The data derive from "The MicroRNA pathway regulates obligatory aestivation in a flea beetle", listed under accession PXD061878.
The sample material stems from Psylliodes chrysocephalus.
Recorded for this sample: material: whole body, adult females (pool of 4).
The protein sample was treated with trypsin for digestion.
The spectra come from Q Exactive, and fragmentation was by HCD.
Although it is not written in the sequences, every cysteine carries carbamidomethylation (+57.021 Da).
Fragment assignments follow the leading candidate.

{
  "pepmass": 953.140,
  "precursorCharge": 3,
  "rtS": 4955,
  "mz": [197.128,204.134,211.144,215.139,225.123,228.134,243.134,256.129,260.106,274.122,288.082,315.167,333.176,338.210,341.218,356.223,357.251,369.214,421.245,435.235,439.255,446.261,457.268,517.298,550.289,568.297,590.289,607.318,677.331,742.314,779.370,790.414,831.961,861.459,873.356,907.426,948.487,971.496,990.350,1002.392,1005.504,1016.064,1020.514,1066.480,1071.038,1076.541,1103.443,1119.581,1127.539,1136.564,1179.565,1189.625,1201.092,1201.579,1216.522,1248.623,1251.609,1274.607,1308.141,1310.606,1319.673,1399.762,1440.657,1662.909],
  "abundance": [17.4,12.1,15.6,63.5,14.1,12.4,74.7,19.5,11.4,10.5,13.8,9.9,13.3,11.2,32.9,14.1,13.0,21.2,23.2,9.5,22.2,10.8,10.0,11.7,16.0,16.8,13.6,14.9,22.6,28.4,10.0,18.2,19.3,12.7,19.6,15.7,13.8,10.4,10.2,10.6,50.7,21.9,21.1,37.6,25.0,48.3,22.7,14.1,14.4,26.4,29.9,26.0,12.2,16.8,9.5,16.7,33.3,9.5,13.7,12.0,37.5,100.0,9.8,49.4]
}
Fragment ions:
m/z 204.134: y2
m/z 211.144: internal IP
m/z 215.139: a2
m/z 225.123: b2-H2O
m/z 243.134: b2
m/z 274.122: internal LC
m/z 288.082: internal DGD
m/z 315.167: y3-H2O
m/z 333.176: y3
m/z 338.210: b3-H2O
m/z 356.223: b3
m/z 439.255: b4-H2O
m/z 446.261: y4
m/z 457.268: b4
m/z 517.298: y5
m/z 568.297: b5-H2O
m/z 677.331: y6
m/z 790.414: y7
m/z 861.459: y8
m/z 948.487: y9
m/z 1005.504: y10
m/z 1071.038: y21^2+
m/z 1076.541: y11
m/z 1136.564: y22^2+
m/z 1189.625: y12
m/z 1201.092: y23^2+
m/z 1251.609: y24^2+
m/z 1308.141: y25^2+
m/z 1399.762: y14
m/z 1440.657: b13-H2O
Best candidate: ELLTEMGFDGDHIPIIAGSALCALEGK, probability 0.99
Modifications: only the fixed ones
Explained intensity: 53%
Bond coverage: 17 of 26
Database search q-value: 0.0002
Protein match: Elongation factor Tu (PSYICH_LOCUS1584, A0A9P0G7E2)
Organism: Psylliodes chrysocephalus
Neutral mass: 2856.398 Da
Another precursor seems to contribute: HLDQLTDDQIMQLNLPTGIPFVYTLDDNLKPIK/4 at m/z 953.00, with y3 357.251, b5 607.318, b9 1066.480, b10 1179.565, b11 1310.606, y14 1662.909